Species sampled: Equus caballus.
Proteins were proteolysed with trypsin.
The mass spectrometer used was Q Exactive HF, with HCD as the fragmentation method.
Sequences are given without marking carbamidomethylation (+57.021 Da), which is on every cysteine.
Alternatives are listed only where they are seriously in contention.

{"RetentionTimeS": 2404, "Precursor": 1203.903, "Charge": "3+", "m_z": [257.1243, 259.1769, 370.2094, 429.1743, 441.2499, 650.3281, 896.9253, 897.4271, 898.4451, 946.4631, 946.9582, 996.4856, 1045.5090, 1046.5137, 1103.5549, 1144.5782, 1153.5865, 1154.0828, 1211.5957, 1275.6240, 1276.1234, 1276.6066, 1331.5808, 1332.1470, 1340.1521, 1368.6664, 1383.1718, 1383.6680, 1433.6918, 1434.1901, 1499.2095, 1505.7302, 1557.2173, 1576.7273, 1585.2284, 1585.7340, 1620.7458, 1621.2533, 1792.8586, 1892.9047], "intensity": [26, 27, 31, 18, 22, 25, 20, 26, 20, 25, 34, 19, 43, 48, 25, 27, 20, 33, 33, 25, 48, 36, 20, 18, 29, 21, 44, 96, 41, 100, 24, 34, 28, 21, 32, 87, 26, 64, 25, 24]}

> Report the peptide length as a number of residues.
34 residues.

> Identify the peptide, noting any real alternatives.
AIGQAGDMTSQEDTLTVVTADHSHVFTFGGYTPR
Estimated probability: 99%
Could also be: n/a

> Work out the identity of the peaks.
{"650.3281": "y6", "898.4451": "y8", "1045.5090": "y9", "1144.5782": "y10", "1368.6664": "y12", "1505.7302": "y13", "1620.7458": "y14", "1792.8586": "y16", "896.9253": "y16^2", "946.4631": "y17^2", "1046.5137": "y19^2", "1153.5865": "y21^2", "1275.6240": "y23^2", "1383.1718": "y25^2", "1433.6918": "y26^2", "1499.2095": "y27^2", "1585.2284": "y29^2", "370.2094": "b4", "441.2499": "b5", "1576.7273": "y29-NH3^2", "257.1243": "int. GQA", "897.4271": "y16^2 isotope", "946.9582": "y17^2 isotope", "1154.0828": "y21^2 isotope", "1276.1234": "y23^2 isotope", "1383.6680": "y25^2 isotope", "1434.1901": "y26^2 isotope", "1585.7340": "y29^2 isotope"}

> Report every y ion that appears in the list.
y6, y8, y9, y10, y12, y13, y14, y16, y17, y19, y21, y23, y25, y26, y27 and y29.

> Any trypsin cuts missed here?
None present.